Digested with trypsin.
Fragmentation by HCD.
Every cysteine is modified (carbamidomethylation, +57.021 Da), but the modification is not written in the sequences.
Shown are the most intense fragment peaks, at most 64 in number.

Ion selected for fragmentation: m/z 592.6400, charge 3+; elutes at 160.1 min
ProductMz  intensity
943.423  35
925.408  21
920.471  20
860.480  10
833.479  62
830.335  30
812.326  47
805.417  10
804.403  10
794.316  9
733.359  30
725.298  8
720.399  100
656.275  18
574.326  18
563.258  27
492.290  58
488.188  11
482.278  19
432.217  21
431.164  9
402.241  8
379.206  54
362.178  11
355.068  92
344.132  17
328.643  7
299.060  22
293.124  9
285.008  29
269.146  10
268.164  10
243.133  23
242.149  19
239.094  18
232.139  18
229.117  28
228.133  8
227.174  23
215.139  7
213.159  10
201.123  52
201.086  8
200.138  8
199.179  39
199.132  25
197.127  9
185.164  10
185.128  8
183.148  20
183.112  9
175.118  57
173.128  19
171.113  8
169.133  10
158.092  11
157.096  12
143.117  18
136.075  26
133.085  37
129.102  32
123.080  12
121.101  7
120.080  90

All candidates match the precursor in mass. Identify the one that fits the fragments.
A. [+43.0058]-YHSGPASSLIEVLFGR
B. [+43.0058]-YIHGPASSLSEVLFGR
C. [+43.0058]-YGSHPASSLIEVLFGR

[+43.0058]-YHSGPASSLIEVLFGR, labeled A.

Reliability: 0.99
Explained peaks: 120.080 = imm F, 136.075 = imm Y, 158.092 = y(1)-NH3, 173.128 = int. SL-CO, 175.118 = y(1), 183.112 = int. SL-H2O, 185.164 = int. VL-CO, 199.179 = int. LI-CO, 201.123 = int. SL, 213.159 = int. VL, 215.139 = int. IE-CO, 227.174 = int. LI, 229.117 = int. EV, 232.139 = y(2), 243.133 = int. IE, 293.124 = b(5)++, 328.643 = b(6)++, 344.132 = b(2), 362.178 = y(3)-NH3, 379.206 = y(3), 431.164 = b(3), 488.188 = b(4), 492.290 = y(4), 574.326 = y(5)-NH3, 656.275 = b(6), 720.399 = y(6), 725.298 = b(7)-H2O, 812.326 = b(8)-H2O, 830.335 = b(8), 833.479 = y(7), 925.408 = b(9)-H2O, 943.423 = b(9)